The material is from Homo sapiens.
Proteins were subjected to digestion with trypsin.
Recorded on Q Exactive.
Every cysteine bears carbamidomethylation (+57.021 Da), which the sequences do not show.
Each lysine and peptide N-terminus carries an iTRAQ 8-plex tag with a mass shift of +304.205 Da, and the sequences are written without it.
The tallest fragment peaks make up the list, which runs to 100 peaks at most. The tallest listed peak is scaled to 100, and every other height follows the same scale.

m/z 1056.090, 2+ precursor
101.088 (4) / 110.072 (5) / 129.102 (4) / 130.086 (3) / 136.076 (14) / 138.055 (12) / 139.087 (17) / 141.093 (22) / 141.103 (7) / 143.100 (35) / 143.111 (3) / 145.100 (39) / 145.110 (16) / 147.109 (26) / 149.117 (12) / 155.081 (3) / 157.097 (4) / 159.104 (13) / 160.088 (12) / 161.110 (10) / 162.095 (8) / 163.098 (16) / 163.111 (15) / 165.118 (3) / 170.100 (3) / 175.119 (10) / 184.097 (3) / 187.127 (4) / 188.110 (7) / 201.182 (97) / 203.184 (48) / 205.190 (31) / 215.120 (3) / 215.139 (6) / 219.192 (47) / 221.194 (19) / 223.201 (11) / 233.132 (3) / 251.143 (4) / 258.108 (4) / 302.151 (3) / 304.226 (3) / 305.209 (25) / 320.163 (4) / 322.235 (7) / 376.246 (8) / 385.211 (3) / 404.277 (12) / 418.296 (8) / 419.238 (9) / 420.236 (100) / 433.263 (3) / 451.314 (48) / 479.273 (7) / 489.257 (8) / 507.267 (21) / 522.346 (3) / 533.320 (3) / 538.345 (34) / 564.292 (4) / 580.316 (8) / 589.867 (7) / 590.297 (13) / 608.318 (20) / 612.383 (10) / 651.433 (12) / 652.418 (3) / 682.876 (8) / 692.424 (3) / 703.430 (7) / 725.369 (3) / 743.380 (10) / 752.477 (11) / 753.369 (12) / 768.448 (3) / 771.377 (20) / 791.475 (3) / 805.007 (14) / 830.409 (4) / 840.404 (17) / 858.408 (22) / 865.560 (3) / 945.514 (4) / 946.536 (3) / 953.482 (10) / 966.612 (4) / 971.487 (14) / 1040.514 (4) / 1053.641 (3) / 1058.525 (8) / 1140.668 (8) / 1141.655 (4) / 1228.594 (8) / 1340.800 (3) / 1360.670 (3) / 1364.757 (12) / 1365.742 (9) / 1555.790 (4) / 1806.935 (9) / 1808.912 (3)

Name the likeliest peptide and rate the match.
DSTYSLSSTLTLSK [0.99]

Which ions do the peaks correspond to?
immonium Y 136.076
cleaved tag 305.209
b_1+ 420.236
y_1+ 451.314
a_2+ 479.273
b_2-H2O+ 489.257
b_2+ 507.267
y_2+ 538.345
a_3+ 580.316
b_3+ 608.318
y_3+ 651.433
a_4+ 743.380
y_4+ 752.477
b_4-H2O+ 753.369
b_4+ 771.377
a_5+ 830.409
b_5-H2O+ 840.404
b_5+ 858.408
y_5+ 865.560
b_6-H2O+ 953.482
y_6+ 966.612
b_6+ 971.487
b_7-H2O+ 1040.514
y_7+ 1053.641
b_7+ 1058.525
y_8+ 1140.668
b_9-H2O+ 1228.594
b_12-H2O+ 1555.790

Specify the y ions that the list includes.
y1, y2, y3, y4, y5, y6, y7 and y8.

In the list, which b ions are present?
b1, b2, b3, b4, b5, b6 and b7.